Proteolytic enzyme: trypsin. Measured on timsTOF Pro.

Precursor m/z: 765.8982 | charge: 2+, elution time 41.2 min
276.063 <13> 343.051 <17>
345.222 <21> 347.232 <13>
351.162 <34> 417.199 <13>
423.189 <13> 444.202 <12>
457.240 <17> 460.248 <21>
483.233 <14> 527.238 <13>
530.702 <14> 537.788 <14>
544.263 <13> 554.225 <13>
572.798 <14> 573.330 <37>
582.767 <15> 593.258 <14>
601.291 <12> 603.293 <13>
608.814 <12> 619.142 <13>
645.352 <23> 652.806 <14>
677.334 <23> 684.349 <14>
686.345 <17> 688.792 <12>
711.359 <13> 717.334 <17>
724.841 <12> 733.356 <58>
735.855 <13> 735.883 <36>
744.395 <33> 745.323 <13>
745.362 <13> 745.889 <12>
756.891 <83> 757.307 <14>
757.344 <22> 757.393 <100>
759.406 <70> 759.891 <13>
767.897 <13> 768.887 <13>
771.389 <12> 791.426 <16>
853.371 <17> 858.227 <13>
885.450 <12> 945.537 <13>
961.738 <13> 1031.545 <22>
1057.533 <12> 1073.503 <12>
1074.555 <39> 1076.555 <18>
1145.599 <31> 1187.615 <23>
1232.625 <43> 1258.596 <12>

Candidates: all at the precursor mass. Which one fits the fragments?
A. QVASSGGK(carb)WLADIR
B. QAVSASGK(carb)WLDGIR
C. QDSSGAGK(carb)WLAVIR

Chosen: B (QAVSASGK(carb)WLDGIR).

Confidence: 0.90
Ions assigned: y3 (345.222) | b5 (457.240) | y4 (460.248) | b6-NH3 (527.238) | y9(2+) (537.788) | b6 (544.263) | y5 (573.330) | b7 (601.291) | prec-H2O(2+) (756.891) | prec-NH3(2+) (757.393) | y6 (759.406) | y9-NH3 (1057.533) | y9 (1074.555) | y10 (1145.599) | y11 (1232.625)